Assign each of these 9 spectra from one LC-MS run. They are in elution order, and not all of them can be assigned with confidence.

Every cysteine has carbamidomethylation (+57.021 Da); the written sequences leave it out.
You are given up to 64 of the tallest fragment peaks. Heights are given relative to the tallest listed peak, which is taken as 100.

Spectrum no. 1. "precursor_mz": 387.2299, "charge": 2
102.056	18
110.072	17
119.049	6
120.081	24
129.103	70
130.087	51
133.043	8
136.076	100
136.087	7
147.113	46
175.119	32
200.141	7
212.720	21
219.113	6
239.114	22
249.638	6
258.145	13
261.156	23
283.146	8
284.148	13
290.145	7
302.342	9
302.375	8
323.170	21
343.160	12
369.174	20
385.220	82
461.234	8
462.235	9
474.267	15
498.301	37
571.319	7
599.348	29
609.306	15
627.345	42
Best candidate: no reliable match
Measured neutral mass: 772.445 Da

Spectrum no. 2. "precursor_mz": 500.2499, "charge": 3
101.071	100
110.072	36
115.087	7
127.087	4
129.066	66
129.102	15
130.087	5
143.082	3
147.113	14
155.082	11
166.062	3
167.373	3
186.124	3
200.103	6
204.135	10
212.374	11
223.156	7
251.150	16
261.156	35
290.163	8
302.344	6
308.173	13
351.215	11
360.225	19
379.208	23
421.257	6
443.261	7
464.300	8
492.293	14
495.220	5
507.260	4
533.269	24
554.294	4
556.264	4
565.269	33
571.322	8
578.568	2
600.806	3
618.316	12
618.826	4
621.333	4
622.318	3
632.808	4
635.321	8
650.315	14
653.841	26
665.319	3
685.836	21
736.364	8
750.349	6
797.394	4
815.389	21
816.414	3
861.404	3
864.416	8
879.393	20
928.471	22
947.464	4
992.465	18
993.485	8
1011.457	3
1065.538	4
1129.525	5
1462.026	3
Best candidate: GAAGIHLEDQM[Oxidation]VGGK
Estimated confidence: almost certain
Modifications: oxidation on M11 | Elemental formula: C62H103N19O22S | Theoretical neutral mass: 1497.7246 Da | Measured neutral mass: 1497.728 Da | Order not shown by the fragments: G1-A2, G4-I5
Identified fragments:
| m/z | ion |
|---|---|
| 101.071 | a2 |
| 129.066 | b2 |
| 110.072 | immonium H |
| 261.156 | y3 |
| 565.269 | y10++ |
| 653.841 | y13-CH4SO++ |
| 533.269 | y10-CH4SO++ |
| 379.208 | int AGIH |
| 928.471 | y9-CH4SO |
| 685.836 | y13++ |
| 815.389 | y8-CH4SO |
| 879.393 | y8 |
| 360.225 | y4 |
| 992.465 | b10 |
| 251.150 | int IH |
| 129.102 | y1-H2O |
| 147.113 | y1 |
| 650.315 | y12++ |
| 308.173 | int GIH |
| 204.135 | y2 |
| 635.321 | y6 |
| 571.322 | y6-CH4SO |
| 864.416 | b9 |
| 443.261 | y5-CH4SO |
| 223.156 | int IH-CO |
| 115.087 | int AA-CO |
| 750.349 | y7 |
| 421.257 | int GIHL |
| 200.103 | b3 |
| 1129.525 | y10 |
| 495.220 | int HLED |
| 130.087 | y1-NH3 |
| 1065.538 | y10-CH4SO |
| 507.260 | b6 |
| 556.264 | y10-H2O++ |
| 186.124 | y2-H2O |
| 143.082 | int AA |

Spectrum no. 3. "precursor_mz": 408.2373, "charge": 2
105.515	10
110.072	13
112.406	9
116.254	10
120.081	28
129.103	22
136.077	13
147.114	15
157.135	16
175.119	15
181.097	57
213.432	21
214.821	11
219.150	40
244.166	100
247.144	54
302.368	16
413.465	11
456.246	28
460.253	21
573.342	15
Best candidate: VFIPDPK
Estimated confidence: more likely than not
Measured neutral mass: 814.460 Da
Identified fragments:
| m/z | ion |
|---|---|
| 244.166 | y2 |
| 247.144 | b2 |
| 219.150 | a2 |
| 120.081 | immonium F |
| 456.246 | y4 |
| 129.103 | y1-H2O |
| 147.114 | y1 |

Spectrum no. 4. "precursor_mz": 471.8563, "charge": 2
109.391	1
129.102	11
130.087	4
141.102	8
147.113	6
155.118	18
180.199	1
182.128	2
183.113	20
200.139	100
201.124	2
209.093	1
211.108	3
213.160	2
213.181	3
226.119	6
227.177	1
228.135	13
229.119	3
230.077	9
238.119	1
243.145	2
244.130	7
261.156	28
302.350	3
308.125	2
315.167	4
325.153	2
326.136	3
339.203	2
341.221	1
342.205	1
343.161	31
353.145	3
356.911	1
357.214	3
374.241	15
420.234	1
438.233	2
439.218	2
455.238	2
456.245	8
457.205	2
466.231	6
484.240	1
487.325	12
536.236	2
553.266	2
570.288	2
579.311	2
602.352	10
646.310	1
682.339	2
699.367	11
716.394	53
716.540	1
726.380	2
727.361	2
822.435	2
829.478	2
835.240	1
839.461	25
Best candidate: none found
Measured neutral mass: 941.698 Da

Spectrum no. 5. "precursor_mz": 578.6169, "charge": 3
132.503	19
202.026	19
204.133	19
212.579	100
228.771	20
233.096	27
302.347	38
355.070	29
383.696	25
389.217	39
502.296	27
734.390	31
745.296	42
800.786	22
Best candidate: YRYDM[Oxidation]LAATMLGQGK
Estimated confidence: highly likely
Modifications: oxidation on M5 | Elemental formula: C75H120N20O23S2 | Theoretical neutral mass: 1732.8277 Da | Measured neutral mass: 1732.829 Da | Order not shown by the fragments: Y1-M5, L6-A8, T9-M10, G12-Q13, G14-K15
Identified fragments:
| m/z | ion |
|---|---|
| 745.296 | b5 |
| 389.217 | y4 |
| 734.390 | y7 |
| 502.296 | y5 |
| 204.133 | y2 |

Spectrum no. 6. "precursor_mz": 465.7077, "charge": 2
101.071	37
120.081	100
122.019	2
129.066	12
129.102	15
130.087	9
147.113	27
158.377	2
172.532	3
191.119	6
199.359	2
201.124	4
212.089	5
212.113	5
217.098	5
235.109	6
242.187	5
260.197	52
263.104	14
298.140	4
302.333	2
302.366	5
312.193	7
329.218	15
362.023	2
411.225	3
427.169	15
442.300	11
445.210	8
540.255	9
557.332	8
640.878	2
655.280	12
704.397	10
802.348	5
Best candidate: unknown
Measured neutral mass: 929.401 Da

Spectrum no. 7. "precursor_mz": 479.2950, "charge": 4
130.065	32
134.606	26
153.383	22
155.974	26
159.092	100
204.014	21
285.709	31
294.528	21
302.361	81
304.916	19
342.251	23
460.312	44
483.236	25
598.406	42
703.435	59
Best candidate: RKTLVILGSGWGSVSLLK
Estimated confidence: about even
Measured neutral mass: 1913.151 Da
Identified fragments:
| m/z | ion |
|---|---|
| 159.092 | immonium W |
| 703.435 | y7 |
| 460.312 | y4 |
| 598.406 | b5 |

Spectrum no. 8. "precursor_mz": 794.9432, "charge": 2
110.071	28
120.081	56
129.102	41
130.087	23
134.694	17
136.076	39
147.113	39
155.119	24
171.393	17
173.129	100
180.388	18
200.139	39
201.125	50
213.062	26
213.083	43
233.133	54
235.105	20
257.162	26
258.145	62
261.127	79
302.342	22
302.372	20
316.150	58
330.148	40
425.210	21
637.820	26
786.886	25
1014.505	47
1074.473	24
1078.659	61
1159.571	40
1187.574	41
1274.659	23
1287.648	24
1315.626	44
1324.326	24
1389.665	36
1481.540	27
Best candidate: not identified
Measured neutral mass: 1587.872 Da

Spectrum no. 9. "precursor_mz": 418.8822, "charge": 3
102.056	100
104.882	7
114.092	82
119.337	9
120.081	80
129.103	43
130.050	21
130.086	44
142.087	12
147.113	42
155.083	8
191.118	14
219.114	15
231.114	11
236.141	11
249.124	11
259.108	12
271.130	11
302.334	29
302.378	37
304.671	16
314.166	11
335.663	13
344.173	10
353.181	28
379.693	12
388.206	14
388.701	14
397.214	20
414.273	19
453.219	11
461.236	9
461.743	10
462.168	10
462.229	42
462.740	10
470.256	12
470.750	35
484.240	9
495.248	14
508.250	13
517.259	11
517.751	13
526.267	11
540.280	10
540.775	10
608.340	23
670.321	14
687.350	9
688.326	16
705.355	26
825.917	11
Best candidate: unidentified
Measured neutral mass: 1253.625 Da

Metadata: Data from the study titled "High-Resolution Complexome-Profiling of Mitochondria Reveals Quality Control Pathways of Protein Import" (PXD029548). Sample: Saccharomyces cerevisiae. Mitochondria (1 mg) isolated by differential centrifugation, solubilised in 1% digitonin, separated by blue native gradient PAGE, cryo-sliced (300 µm); slices digested and analysed by LC-MS/MS on an Orbitrap Exploris 480. Sample conditions: material: isolated mitochondria; extract: digitonin-solubilised protein complexes, blue native gel slice; fraction: gel slice 113. The proteins had been digested by trypsin. Instrument = Orbitrap Exploris 480.